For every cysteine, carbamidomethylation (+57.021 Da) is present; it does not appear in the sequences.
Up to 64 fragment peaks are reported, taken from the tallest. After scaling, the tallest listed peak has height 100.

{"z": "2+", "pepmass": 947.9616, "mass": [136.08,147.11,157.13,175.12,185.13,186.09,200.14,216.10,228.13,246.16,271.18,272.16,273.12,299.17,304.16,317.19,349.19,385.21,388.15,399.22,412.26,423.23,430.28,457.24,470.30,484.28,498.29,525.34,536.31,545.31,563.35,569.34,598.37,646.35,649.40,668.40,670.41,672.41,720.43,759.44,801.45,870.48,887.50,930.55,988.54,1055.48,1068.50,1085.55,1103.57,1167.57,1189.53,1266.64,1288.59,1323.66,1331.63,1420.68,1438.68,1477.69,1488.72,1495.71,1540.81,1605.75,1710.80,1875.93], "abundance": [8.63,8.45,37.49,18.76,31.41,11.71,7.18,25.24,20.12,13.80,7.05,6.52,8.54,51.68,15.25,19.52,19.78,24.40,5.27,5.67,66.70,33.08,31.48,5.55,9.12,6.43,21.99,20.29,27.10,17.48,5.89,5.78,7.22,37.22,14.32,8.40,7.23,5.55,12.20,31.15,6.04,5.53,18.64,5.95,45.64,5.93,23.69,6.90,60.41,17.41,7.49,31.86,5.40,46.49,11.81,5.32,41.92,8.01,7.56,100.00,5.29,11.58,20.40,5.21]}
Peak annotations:
mz,ion
175.12,y1+ +R
246.16,y2+ +A
317.19,y3+ +A
430.28,y4+ +L
545.31,y5+ +D
646.35,y6+ +T
759.44,y7+ +L
887.50,y8+ +Q
988.54,y9+ +T
1103.57,y10+ +D
1266.64,y11+ +Y
1323.66,y12+ +G
1438.68,y13+ +D
1495.71,y14+ +G
1710.80,y16+ +SQ
185.13,b2+ +AI
272.16,b3+ +S
457.24,b5+ +QG
1085.55,y10-H2O+
1420.68,y13-H2O+
1477.69,y14-H2O+
1605.75,y15-H2O+
157.13,a2+
186.09,int QG
216.10,int SQ
273.12,int SQG
388.15,int SQGD
136.08,imm Y
Interpretation: AISQGDGYDTQLTDLAAR
Estimated probability: 99%
Modified residues: none | Molecular formula: C79H127N23O31 | Bond coverage: 16 of 17 | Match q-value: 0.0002 | Species: Streptomyces rimosus | Neutral mass: 1893.909 Da | Order not shown by the fragments: A1-I2

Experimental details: Species: Streptomyces rimosus subsp. rimosus. The sample: material: cells. Digestion protease: trypsin. Data acquired on Q Exactive HF. Multiply charged fragments may be listed at their singly charged m/z, since the data were charge-deconvoluted.